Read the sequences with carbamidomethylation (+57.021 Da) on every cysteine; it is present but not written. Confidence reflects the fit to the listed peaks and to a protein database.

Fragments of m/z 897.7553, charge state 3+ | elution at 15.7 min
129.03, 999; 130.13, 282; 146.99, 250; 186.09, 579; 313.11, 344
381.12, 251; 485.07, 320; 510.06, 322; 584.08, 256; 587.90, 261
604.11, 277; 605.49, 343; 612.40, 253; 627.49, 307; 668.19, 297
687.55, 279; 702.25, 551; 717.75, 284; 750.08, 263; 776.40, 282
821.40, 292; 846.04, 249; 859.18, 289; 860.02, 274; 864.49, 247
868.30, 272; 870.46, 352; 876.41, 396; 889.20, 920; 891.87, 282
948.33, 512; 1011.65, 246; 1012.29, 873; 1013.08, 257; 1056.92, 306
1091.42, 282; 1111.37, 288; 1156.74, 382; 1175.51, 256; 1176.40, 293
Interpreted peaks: 146.99 -> y1 +K, 381.12 -> y3 +SM[Oxidation], 510.06 -> y4 +E, 668.19 -> y6 +SA, 868.30 -> y8 +SI, 1012.29 -> y10 +GS, 1175.51 -> y11 +Y, 627.49 -> b6, 702.25 -> b14++, 1091.42 -> b22++, 129.03 -> y1-H2O, 750.08 -> b15-H2O++, 891.87 -> precursor-H2O+++
Call: [Acetyl]-SGKPSKPSSPSSSM[Oxidation]LYGSSISAESM[Oxidation]K
How sure: strong, 90%
PTMs: acetylation on the N-terminus, oxidation on M14 and oxidation on M25 | Molecular formula: C111H183N29O44S2 | Calculated monoisotopic mass: 2690.2415 Da | Share of listed intensity explained: 36% | Bonds covered: 9 of 25 | Precursor neutral mass: 2690.244 Da | Order not shown by the fragments: S1-K6, P7-M14, G17-S18, S19-I20, S21-A22, S24-M25

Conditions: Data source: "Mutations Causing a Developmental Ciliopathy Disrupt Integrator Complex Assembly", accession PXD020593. Species listed for the study: Drosophila melanogaster and Homo sapiens. Sample conditions: strain: S2. Enzyme used for proteolysis: trypsin. Analysis was carried out on Orbitrap Fusion. Low-resolution MS/MS; allow 0.5 m/z on fragment masses.